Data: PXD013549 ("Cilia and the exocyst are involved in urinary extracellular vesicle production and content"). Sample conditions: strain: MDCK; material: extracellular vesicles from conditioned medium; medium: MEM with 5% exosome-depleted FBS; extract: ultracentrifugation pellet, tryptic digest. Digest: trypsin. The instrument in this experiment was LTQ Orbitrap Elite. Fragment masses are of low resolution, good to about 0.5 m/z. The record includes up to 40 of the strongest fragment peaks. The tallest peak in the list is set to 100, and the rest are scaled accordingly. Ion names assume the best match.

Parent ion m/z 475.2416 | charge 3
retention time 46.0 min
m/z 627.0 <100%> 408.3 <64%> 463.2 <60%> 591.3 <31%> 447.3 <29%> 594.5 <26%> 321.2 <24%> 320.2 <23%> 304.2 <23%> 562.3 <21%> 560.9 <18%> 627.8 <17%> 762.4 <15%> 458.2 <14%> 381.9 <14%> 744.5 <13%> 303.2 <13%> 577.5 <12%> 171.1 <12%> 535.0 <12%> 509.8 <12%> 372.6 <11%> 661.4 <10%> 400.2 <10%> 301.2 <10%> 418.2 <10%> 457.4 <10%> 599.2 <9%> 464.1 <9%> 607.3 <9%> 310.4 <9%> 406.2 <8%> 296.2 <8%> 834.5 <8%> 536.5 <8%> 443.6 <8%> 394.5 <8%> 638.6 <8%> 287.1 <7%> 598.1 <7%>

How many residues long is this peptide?
12 residues long.

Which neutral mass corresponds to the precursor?
1422.703 Da [(m/z − 1.00728) × 3].

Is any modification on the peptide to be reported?
Reportable modification: yes; carbamidomethylation on C11.

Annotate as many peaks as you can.
  406.2 y3 +AC[Carbamidomethyl]R
  463.2 y4 +G
  591.3 y5 +Q
  296.2 y5^2
  562.3 b4
  661.4 b5 +V
  762.4 b6 +T
  381.9 b6^2
  509.8 b9^2 +AQG
  560.9 y10-H2O^2
  408.3 b7-H2O^2
  536.5 b10-H2O^2
  464.1 y4 13C

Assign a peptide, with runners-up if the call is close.
RELYVTAQGAC[Carbamidomethyl]R
Chance of being right: 99%
Runners-up: none

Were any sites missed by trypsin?
The count is 1, after R1.

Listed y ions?
y3, y4 and y5.

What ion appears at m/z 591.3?
m/z 591.3, ion y5, the last 5 residues (QGACR), charge 1+.